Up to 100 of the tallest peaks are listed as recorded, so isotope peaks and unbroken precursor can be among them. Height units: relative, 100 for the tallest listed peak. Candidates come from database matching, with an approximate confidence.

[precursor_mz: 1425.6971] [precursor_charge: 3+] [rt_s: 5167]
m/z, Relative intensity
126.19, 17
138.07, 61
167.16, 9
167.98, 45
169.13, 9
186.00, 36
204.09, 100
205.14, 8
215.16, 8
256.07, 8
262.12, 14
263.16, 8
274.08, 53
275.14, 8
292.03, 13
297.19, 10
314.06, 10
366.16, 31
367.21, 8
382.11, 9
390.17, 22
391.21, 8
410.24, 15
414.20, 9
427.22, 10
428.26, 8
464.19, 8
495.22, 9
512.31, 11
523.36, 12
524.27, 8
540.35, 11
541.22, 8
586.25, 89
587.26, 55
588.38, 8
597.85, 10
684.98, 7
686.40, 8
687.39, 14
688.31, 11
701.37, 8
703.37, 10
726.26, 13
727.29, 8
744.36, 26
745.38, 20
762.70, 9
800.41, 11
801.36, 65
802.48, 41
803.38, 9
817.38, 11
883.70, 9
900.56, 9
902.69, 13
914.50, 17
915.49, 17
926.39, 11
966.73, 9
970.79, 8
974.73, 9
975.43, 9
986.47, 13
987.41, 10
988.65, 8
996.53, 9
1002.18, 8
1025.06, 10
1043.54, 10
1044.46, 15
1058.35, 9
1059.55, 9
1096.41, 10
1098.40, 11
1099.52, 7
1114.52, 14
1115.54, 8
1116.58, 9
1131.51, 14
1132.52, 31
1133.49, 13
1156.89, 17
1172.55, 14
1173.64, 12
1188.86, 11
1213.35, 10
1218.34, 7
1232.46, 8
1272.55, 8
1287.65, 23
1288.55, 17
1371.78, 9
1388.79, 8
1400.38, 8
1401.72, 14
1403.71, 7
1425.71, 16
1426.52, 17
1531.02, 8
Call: QGQIIYN[+0.9840]WQGAQSTQDEVAASAILTAQLDEELGGTPVQ[+0.9840]SR
How sure: unlikely
Other contenders: QGQ[+0.9840]IIYNWQGAQSTQDEVAASAILTAQLDEELGGTPVQ[+0.9840]SR [unlikely]; QGQIIYNWQ[+0.9840]GAQSTQDEVAASAILTAQLDEELGGTPVQ[+0.9840]SR [unlikely]
Precursor neutral mass: 4274.069 Da
Peak assignments, assuming the first: y2 = 262.12, y5 = 587.26, y6 = 688.31, y7 = 745.38, y9 = 915.49, y10 = 1044.46, y12 = 1288.55, y13 = 1401.72, y13 2+ = 701.37, y20 2+ = 1043.54, b2 = 186.00, b3 = 314.06, b4 = 427.22, b5 = 540.35, b6 = 703.37, b9 = 1132.52, b24 2+ = 1287.65, b2-H2O = 167.98, b6-NH3 = 686.40, b8-H2O = 986.47, a5 = 512.31, b7-NH3 or y15 2+ = 801.36, y22 2+ or b9-H2O = 1114.52, y5 13C = 588.38, b9 13C = 1133.49

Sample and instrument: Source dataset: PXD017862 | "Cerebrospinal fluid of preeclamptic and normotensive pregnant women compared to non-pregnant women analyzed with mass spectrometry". Organism of origin: Homo sapiens. Sample details: material: cerebrospinal fluid. Cleavage enzyme: trypsin. Note that the data were acquired on Orbitrap Fusion Lumos with HCD fragmentation. Fragments were measured at unit resolution, so match them within 0.5 m/z.